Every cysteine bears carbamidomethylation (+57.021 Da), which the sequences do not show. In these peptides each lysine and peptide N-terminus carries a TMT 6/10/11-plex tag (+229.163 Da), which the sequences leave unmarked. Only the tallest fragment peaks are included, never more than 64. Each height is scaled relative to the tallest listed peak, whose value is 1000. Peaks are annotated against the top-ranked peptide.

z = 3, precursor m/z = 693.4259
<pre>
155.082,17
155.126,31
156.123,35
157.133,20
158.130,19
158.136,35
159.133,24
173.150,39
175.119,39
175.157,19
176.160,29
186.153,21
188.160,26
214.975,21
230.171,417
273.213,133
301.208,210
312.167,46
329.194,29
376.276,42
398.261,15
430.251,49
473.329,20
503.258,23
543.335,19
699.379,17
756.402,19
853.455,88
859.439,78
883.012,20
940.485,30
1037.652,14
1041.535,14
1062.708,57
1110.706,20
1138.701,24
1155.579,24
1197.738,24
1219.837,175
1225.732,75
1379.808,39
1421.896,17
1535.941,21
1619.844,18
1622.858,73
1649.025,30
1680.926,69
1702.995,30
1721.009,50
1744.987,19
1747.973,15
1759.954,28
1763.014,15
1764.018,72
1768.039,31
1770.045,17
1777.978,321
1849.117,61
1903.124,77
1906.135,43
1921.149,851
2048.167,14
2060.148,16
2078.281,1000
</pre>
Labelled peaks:
mz,ion
230.17,intact tag
273.21,a1
301.21,b1
376.28,y1
430.25,b2
543.34,b3
859.44,b6
1219.84,y4
1421.90,y6
1535.94,y7
1649.03,y8
1703.00,b9
Best match: AELNSDKKEK
Confidence in the match: confident
Modifications: only the fixed ones
Monoisotopic mass: 2077.2554 Da
Mass error: +0.2 ppm
Bonds covered: 6 of 9
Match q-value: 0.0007
Taxon: Homo sapiens

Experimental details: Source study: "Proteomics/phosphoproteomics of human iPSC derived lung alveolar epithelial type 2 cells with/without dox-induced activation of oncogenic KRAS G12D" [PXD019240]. Species sampled: Homo sapiens. Recorded for this sample: strain: iPSC line with NKX2-1 GFP and SFTPC tdTomato reporters; material: iPSC-derived alveolar epithelial type 2 cells; genotype: doxycycline-inducible KRAS G12D in AAVS1; extract: whole proteome; tmt mix: doxycycline vs vehicle. Proteins were subjected to digestion with trypsin. Spectra from Q Exactive HF-X. Fragment peaks have been charge-reduced to 1+ wherever their charge could be determined.